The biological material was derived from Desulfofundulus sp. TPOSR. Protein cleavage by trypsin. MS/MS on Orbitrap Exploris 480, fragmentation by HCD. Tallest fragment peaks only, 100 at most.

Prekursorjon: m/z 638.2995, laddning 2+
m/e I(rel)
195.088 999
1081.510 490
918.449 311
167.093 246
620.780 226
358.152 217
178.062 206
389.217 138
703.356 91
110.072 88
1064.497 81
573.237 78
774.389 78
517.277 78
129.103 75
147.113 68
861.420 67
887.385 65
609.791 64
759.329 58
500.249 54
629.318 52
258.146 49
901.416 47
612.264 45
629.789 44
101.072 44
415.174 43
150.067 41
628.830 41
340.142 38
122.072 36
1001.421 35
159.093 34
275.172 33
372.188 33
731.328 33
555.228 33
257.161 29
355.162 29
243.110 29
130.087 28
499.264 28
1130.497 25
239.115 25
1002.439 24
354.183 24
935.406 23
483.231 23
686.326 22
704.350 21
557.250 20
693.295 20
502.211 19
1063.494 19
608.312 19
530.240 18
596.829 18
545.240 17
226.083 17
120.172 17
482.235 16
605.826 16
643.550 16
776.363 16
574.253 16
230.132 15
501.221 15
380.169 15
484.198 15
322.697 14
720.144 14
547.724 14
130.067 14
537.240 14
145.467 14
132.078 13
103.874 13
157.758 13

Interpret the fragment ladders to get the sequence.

Neutral mass 1274.584 Da (precursor m/z 638.2995, 2+).

Take water plus a proton (19.018) as the start and read the y series from the C-terminus:
y1 147.113: +128.095 = K
y2 275.172: +128.059 = Q
y3 389.217: +114.045 = N
y4 517.277: +128.060 = Q
y5 703.356: +186.079 = W
y6 774.389: +71.033 = A
y7 861.420: +87.031 = S
y8 918.449: +57.029 = G
y9 1081.510: +163.061 = Y
MH+ - last y ion: 194.08 = perhaps G + H (order unknown)

Reading the b ions from the N-terminus, with a proton (1.007) as the start:
b2 195.088: +194.081 = perhaps G + H (order unknown)
b3 358.152: +163.064 = Y
b4 415.174: +57.022 = G
b5 502.211: +87.037 = S
b6 573.237: +71.026 = A
b7 759.329: +186.092 = W
b8 887.385: +128.056 = Q
b9 1001.421: +114.036 = N
Whole peptide (MH+, less water) minus the last b ion: 256.16 = perhaps K + Q (order unknown)

Reading, N- to C-terminus: <gap 194.081>YGSAWQNQK (unresolved stretches are given as masses).

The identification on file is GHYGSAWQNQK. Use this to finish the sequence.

194.081: GH, 194.080 by calculation
Peptide mass: 1274.579 Da (calculated).

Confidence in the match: very strong, 99%
Annotation: 101.072 -> immonium Q, 110.072 -> immonium H, 129.103 -> y1-H2O, 130.087 -> y1-NH3, 147.113 -> y1, 159.093 -> immonium W, 167.093 -> a2, 195.088 -> b2, 243.110 -> internal QN, 257.161 -> y2-H2O, 258.146 -> y2-NH3, 275.172 -> y2, 340.142 -> b3-H2O, 358.152 -> b3, 372.188 -> y3-NH3, 380.169 -> b7++, 389.217 -> y3, 415.174 -> b4, 484.198 -> b5-H2O, 499.264 -> y4-H2O, 500.249 -> y4-NH3, 501.221 -> b9++, 502.211 -> b5, 517.277 -> y4, 555.228 -> b6-H2O, 557.250 -> internal WQNQ, 573.237 -> b6, 609.791 -> y10++, 629.789 -> parent-NH3++, 686.326 -> y5-NH3, 703.356 -> y5, 731.328 -> a7, 759.329 -> b7, 774.389 -> y6, 861.420 -> y7, 887.385 -> b8, 901.416 -> y8-NH3, 918.449 -> y8, 1001.421 -> b9, 1063.494 -> y9-H2O, 1064.497 -> y9-NH3, 1081.510 -> y9